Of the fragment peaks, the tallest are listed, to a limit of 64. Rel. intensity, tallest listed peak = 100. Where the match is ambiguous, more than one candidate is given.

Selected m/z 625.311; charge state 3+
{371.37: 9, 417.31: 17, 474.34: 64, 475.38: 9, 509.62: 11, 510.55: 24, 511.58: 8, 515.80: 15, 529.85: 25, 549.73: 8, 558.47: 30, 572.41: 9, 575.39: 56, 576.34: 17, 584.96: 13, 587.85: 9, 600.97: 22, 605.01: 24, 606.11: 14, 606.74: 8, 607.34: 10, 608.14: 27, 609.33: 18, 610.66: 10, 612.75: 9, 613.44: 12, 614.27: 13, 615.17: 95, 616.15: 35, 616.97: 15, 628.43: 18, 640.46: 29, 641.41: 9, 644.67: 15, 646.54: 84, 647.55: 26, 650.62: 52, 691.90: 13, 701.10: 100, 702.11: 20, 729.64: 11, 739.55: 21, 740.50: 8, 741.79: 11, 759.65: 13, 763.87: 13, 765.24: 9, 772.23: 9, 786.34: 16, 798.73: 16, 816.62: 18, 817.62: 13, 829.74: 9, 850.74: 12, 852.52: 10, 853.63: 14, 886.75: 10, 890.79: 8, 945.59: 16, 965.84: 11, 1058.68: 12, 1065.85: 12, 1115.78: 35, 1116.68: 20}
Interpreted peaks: 417.31 = y3; 474.34 = y4; 475.38 = y4 M+1; 529.85 = b10 2+; 558.47 = b11 2+; 575.39 = y5; 576.34 = y5 M+1; 615.17 = b12 2+; 646.54 = y6; 647.55 = y6 M+1; 650.62 = b13 2+; 701.10 = b14 2+; 729.64 = b15 2+; 759.65 = y7; 816.62 = y8; 850.74 = b17 2+
Likeliest peptide: GADDKDIDDLGIATGLER
Match probability: 99%
Modified residues: none
Theoretical neutral mass: 1872.9065 Da
Explained intensity: 47%
Backbone bonds with an ion: 7 of 17
Protein match: Cytochrome c oxidase subunit Vb (SELMODRAFT_418496, D8S5W6)
Position in protein: 22-39
Residues the ladder does not order: G1-L10, L16-E17

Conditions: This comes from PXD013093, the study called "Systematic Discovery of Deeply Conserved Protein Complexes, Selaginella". The sample under study is from Selaginella moellendorffii. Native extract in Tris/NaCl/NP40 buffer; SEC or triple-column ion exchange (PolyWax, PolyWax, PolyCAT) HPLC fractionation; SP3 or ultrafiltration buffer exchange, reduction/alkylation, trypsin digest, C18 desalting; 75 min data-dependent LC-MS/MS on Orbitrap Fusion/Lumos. Conditions of this sample: run type: fraction series; material: green tissue; extract: native protein extract, size exclusion chromatography; fraction: SEC fraction 03. Cleavage enzyme: trypsin. These spectra were measured on Orbitrap Fusion Lumos. Fragment masses are of low resolution, good to about 0.5 m/z.